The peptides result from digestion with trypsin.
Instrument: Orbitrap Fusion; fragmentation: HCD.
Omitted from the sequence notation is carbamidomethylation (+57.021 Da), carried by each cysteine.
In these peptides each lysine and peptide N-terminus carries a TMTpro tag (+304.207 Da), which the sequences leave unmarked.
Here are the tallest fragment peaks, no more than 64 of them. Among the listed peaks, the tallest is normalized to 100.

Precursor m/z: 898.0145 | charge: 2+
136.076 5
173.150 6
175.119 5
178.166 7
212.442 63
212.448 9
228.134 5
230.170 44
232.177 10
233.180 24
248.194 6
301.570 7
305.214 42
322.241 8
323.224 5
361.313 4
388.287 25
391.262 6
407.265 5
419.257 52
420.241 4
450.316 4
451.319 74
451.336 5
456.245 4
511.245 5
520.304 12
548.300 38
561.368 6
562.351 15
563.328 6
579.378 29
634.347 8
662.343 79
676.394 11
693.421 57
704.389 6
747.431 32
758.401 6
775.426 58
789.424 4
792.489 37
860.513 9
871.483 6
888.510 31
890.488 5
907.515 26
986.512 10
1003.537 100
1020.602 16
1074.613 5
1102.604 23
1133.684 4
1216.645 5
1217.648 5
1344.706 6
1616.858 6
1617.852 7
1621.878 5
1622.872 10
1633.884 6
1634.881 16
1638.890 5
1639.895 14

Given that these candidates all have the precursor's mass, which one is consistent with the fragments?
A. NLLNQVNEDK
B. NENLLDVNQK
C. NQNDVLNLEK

Option B. In terms of matched b and y ions, the counts are 3 for A, 16 for B and 3 for C.

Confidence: 0.99
Assigned peaks: 228.13 [internal NL], 305.21 [cleaved tag], 391.26 [a1], 419.26 [b1], 451.32 [y1], 456.25 [internal NLLD], 520.30 [a2], 548.30 [b2], 561.37 [y2-18], 562.35 [y2-17], 579.38 [y2], 634.35 [a3], 662.34 [b3], 676.39 [y3-17], 693.42 [y3], 747.43 [a4], 758.40 [b4-17], 775.43 [b4], 792.49 [y4], 860.51 [a5], 871.48 [b5-17], 888.51 [b5], 890.49 [y5-17], 907.52 [y5], 986.51 [b6-17], 1003.54 [b6], 1020.60 [y6], 1074.61 [a7], 1102.60 [b7], 1133.68 [y7], 1216.65 [b8], 1217.65 [b8 iso1], 1344.71 [b9]